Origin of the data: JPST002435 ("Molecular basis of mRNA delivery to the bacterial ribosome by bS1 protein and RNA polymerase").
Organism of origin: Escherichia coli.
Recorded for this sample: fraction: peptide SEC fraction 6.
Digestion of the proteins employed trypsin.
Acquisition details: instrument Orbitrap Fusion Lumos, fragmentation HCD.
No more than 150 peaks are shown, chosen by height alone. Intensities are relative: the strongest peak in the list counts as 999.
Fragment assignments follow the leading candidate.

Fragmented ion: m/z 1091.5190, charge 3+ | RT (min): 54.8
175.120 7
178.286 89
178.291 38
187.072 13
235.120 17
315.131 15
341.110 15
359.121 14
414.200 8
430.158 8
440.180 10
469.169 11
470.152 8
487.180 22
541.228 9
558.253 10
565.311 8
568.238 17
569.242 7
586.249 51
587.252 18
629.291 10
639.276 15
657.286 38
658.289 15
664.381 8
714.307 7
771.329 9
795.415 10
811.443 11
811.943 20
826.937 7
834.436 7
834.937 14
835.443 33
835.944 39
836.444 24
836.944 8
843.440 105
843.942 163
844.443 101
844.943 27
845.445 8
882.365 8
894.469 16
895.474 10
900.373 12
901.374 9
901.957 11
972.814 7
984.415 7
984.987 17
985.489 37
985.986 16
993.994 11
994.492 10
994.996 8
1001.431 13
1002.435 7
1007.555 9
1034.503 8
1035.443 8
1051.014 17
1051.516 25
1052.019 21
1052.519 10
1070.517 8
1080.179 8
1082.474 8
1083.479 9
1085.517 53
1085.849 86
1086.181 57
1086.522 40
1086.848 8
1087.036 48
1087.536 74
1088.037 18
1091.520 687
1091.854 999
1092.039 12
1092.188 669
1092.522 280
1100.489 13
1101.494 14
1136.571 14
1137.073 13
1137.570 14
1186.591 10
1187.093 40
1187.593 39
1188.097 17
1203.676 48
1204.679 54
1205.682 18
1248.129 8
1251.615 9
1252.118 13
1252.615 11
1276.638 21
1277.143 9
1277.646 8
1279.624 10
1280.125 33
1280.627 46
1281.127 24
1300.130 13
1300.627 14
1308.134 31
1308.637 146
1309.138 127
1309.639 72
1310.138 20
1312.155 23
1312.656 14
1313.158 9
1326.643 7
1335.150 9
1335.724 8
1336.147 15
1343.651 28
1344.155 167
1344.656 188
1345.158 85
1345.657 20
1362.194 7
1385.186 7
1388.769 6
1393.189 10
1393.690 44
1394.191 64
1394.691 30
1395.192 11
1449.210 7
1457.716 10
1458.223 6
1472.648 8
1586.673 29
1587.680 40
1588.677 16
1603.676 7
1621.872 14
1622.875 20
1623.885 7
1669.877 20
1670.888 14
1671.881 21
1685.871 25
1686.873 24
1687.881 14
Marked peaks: 175.120: y1, 187.072: internal GE, 235.120: internal PH, 315.131: internal GEQ, 341.110: b4-H2O, 359.121: b4, 414.200: internal GEQV, 430.158: internal DGEQ, 469.169: b5-H2O, 470.152: b5-NH3, 487.180: b5, 558.253: a6, 565.311: y5, 568.238: b6-H2O, 569.242: b6-H2O M+1, 586.249: b6, 587.252: b6 M+1, 629.291: a7, 639.276: b7-H2O, 657.286: b7, 658.289: b7 M+1, 664.381: y6, 714.307: b8, 771.329: b9, 811.443: y15-CH4SO 2+, 811.943: y15-CH4SO 2+ M+1, 834.436: y15-H2O 2+, 834.937: y15-NH3 2+, 843.440: y15 2+, 843.942: y15 2+ M+1, 844.443: y15 2+ M+2, 844.943: y15 2+ M+3, 882.365: b10-H2O, 894.469: y8, 895.474: y8 M+1, 900.373: b10, 901.374: b10 M+1, 984.987: y17-H2O 2+, 985.489: y17-NH3 2+, 985.986: y17-NH3 2+ M+1, 993.994: y17 2+, 994.492: y17 2+ M+1, 994.996: y17 2+ M+2, 1001.431: b11, 1002.435: b11 M+1, 1007.555: y9, 1035.443: b20 2+, 1051.516: y18 2+, 1052.019: y18 2+ M+1, 1052.519: y18 2+ M+2, 1082.474: b12-H2O, 1083.479: b12-H2O M+1, 1085.517: prec-H2O 3+, 1085.849: prec-H2O 3+ M+1, 1086.181: prec-H2O 3+ M+2, 1086.522: prec-H2O 3+ M+3, 1091.520: prec 3+, 1091.854: prec 3+ M+1, 1092.188: prec 3+ M+2, 1092.522: prec 3+ M+3, 1100.489: b12, 1101.494: b12 M+1, 1136.571: y20 2+, 1137.073: y20 2+ M+1, 1137.570: y20 2+ M+2, 1187.093: y21 2+, 1187.593: y21 2+ M+1, 1188.097: y21 2+ M+2, 1203.676: y11, 1204.679: y11 M+1, 1205.682: y11 M+2, 1251.615: y22 2+, 1252.118: y22 2+ M+1, 1252.615: y22 2+ M+2, 1280.125: y23 2+, 1280.627: y23 2+ M+1, 1281.127: y23 2+ M+2, 1300.130: y24-NH3 2+, 1300.627: y24-NH3 2+ M+1, 1308.637: y24 2+, 1309.138: y24 2+ M+1, 1309.639: y24 2+ M+2, 1310.138: y24 2+ M+3, 1312.155: y25-CH4SO 2+, 1312.656: y25-CH4SO 2+ M+1, 1313.158: y25-CH4SO 2+ M+2, 1335.150: y25-H2O 2+, 1344.155: y25 2+, 1344.656: y25 2+ M+1, 1345.158: y25 2+ M+2, 1345.657: y25 2+ M+3, 1393.690: y26 2+, 1394.191: y26 2+ M+1, 1394.691: y26 2+ M+2, 1395.192: y26 2+ M+3, 1449.210: y27-NH3 2+, 1457.716: y27 2+, 1458.223: y27 2+ M+1, 1472.648: b15, 1621.872: y15-CH4SO, 1622.875: y15-CH4SO M+1, 1623.885: y15-CH4SO M+2, 1685.871: y15, 1686.873: y15 M+1, 1687.881: y15 M+2
Candidates:
1. GDGEQVAGGETVAN[Deamidated]WDPHTM[Oxidation]PVITEVSGFVR, probability 75%
2. GDGEQVAGGETVANWDPHTM[Oxidation]PVITEVSGFVR with an M+1 precursor, probability 20%
The 1 Da shift has two readings: isotope or deamidation.
Source protein: DNA-directed RNA polymerase subunit beta' (rpoC, P0A8T8)
Protein positions: 1006-1036
Protein's organism: Escherichia coli
Observed mass: 3271.535 Da